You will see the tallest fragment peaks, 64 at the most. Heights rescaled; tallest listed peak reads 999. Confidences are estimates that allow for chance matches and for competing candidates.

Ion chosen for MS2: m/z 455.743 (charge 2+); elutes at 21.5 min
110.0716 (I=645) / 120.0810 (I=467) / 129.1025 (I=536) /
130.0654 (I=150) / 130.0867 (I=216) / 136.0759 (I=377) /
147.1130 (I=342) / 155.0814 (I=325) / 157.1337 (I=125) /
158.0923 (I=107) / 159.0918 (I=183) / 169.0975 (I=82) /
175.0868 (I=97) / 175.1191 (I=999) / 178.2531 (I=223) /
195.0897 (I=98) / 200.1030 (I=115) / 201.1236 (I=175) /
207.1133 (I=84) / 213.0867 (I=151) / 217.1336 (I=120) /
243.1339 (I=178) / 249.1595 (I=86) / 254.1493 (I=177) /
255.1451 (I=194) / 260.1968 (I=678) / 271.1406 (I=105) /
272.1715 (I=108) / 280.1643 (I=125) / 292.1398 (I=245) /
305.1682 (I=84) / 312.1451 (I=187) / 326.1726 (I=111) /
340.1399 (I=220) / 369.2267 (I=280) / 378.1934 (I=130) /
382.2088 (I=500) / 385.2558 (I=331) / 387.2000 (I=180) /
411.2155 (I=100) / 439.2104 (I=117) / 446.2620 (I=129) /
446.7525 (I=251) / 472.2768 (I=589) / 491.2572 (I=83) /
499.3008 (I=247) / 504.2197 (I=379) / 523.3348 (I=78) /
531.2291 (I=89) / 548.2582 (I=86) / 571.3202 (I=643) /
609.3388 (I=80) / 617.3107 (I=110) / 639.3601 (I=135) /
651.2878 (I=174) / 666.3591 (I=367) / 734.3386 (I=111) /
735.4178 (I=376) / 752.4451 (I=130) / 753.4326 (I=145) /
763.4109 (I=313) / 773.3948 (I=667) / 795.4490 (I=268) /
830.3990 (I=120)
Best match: FPGHPDLK
Probability correct: 99%
Runners-up: none in contention
Formula: C43H63N11O11
Intensity explained: 40%
Backbone bonds with an ion: 6 of 7
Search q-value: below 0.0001
Measured neutral mass: 909.471 Da
Order taken from the database: P5-D6
Fragment ions: 147.1130 -> y1, 260.1968 -> y2, 472.2768 -> y4, 609.3388 -> y5, 305.1682 -> y5^2, 666.3591 -> y6, 763.4109 -> y7, 382.2088 -> y7^2, 439.2104 -> b4, 651.2878 -> b6, 129.1025 -> y1-H2O, 130.0867 -> y1-NH3, 217.1336 -> a2, 411.2155 -> a4, 292.1398 -> int PGH, 326.1726 -> int PDL, 504.2197 -> int PGHPD, 110.0716 -> Imm-H, 120.0810 -> Imm-F

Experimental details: The origin of the sample is Moorella thermoacetica ATCC 39073. Conditions of this sample: strain: ATCC 39073. The proteins had been digested by trypsin. Acquisition details: instrument Orbitrap Fusion Lumos, fragmentation HCD.